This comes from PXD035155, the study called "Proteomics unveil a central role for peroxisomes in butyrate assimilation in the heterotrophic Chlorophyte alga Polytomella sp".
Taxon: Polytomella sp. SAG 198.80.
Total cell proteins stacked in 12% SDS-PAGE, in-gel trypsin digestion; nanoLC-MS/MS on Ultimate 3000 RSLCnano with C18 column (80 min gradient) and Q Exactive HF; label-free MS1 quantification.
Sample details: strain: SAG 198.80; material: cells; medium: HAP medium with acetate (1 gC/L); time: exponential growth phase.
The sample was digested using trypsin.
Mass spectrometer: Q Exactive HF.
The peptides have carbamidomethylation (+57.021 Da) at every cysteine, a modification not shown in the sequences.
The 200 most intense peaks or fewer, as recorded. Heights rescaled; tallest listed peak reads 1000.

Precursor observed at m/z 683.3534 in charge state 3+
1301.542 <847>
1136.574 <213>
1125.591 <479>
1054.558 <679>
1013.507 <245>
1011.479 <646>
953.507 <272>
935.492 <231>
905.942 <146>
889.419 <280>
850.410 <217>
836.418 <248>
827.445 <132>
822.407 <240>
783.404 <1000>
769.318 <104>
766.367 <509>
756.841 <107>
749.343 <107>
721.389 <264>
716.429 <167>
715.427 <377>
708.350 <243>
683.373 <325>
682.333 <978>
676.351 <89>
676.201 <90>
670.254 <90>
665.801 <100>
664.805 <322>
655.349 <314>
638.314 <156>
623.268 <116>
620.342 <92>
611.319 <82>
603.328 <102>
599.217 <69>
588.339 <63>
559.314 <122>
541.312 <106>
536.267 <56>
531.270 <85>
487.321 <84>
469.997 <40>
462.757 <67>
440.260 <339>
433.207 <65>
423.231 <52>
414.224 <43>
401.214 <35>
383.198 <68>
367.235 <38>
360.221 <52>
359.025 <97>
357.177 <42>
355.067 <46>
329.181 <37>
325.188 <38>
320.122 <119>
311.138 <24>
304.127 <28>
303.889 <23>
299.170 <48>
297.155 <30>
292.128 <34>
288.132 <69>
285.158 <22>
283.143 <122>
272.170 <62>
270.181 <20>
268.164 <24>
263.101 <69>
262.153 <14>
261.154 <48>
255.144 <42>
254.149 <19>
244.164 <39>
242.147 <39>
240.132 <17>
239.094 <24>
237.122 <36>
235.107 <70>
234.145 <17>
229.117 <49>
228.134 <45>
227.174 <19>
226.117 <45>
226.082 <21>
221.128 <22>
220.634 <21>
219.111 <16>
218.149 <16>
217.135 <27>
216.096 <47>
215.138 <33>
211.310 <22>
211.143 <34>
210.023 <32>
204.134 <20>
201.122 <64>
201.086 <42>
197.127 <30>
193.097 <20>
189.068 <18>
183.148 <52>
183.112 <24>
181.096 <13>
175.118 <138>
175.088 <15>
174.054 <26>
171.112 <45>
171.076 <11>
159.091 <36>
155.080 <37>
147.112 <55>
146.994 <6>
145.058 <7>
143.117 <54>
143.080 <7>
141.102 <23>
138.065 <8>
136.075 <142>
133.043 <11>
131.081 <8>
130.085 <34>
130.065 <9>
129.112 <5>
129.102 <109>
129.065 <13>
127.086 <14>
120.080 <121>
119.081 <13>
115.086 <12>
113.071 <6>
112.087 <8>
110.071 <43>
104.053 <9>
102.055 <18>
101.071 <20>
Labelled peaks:
101.071 imm. Q
112.087 imm. R-17
120.080 imm. F
129.112 imm. R
136.075 imm. Y
175.118 y1
220.634 y4^2+
255.144 y2-17
262.153 y5-18^2+
272.170 y2
283.143 a2
299.170 internal-NLA
311.138 b2
329.181 internal-TNL
383.198 y7-18^2+
423.231 y4-17
440.260 y4
541.312 y5
638.314 y6-17
655.349 y6
783.404 y7
935.492 y9-18
953.507 y9
1054.558 y10
1125.591 y11
Best candidate: YFTNLANVATGIQNTPAPR
Assignment confidence: 99%
Alternative assignments: none close
Mods: none
Theoretical neutral mass: 2047.0487 Da
Precursor error: -5.0 ppm
Matched intensity: 30%
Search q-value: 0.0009
Protein: RIIa domain-containing protein (PPAR00522_LOCUS8137, A0A7S0YEE2)
Location: 44-62
Neutral mass: 2047.038 Da